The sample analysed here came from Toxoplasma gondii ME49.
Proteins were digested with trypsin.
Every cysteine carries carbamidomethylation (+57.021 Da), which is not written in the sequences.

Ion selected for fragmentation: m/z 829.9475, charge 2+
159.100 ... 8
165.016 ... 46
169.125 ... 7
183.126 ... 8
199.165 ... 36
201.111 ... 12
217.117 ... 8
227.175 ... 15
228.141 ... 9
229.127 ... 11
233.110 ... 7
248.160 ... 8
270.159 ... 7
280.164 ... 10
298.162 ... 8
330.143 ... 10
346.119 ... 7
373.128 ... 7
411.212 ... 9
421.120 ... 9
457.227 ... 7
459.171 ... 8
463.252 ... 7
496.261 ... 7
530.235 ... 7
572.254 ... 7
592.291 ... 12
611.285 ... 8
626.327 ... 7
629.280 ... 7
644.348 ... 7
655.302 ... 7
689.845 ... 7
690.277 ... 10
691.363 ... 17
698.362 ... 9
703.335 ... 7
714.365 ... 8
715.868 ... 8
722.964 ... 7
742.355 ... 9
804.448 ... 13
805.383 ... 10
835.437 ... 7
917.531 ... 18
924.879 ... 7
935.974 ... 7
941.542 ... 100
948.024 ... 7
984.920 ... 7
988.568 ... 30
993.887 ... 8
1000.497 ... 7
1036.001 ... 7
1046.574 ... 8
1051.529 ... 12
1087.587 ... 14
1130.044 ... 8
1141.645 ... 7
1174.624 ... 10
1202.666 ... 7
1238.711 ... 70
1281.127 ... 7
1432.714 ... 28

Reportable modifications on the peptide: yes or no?
No, there is none to report.

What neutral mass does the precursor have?
1657.880 Da, found by subtracting 1.00728 from the m/z and multiplying the difference by 2.

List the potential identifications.
LLDDDVALLVESQTK (prob. 0.99)

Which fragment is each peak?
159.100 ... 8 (unknown)
165.016 ... 46 (unknown)
169.125 ... 7 (unknown)
183.126 ... 8 (unknown)
199.165 ... 36 (unknown)
201.111 ... 12 (unknown)
217.117 ... 8 (unknown)
227.175 ... 15 (b2)
228.141 ... 9 (unknown)
229.127 ... 11 (unknown)
233.110 ... 7 (unknown)
248.160 ... 8 (y2)
270.159 ... 7 (unknown)
280.164 ... 10 (unknown)
298.162 ... 8 (unknown)
330.143 ... 10 (unknown)
346.119 ... 7 (unknown)
373.128 ... 7 (unknown)
411.212 ... 9 (unknown)
421.120 ... 9 (unknown)
457.227 ... 7 (b4)
459.171 ... 8 (internal-LDDD)
463.252 ... 7 (y4)
496.261 ... 7 (unknown)
530.235 ... 7 (unknown)
572.254 ... 7 (b5)
592.291 ... 12 (y5)
611.285 ... 8 (unknown)
626.327 ... 7 (unknown)
629.280 ... 7 (unknown)
644.348 ... 7 (unknown)
655.302 ... 7 (unknown)
689.845 ... 7 (unknown)
690.277 ... 10 (unknown)
691.363 ... 17 (y6)
698.362 ... 9 (unknown)
703.335 ... 7 (unknown)
714.365 ... 8 (a7)
715.868 ... 8 (unknown)
722.964 ... 7 (unknown)
742.355 ... 9 (b7)
804.448 ... 13 (y7)
805.383 ... 10 (unknown)
835.437 ... 7 (unknown)
917.531 ... 18 (y8)
924.879 ... 7 (unknown)
935.974 ... 7 (unknown)
941.542 ... 100 (unknown)
948.024 ... 7 (unknown)
984.920 ... 7 (unknown)
988.568 ... 30 (y9)
993.887 ... 8 (unknown)
1000.497 ... 7 (unknown)
1036.001 ... 7 (unknown)
1046.574 ... 8 (unknown)
1051.529 ... 12 (unknown)
1087.587 ... 14 (unknown)
1130.044 ... 8 (unknown)
1141.645 ... 7 (unknown)
1174.624 ... 10 (unknown)
1202.666 ... 7 (y11)
1238.711 ... 70 (unknown)
1281.127 ... 7 (unknown)
1432.714 ... 28 (y13)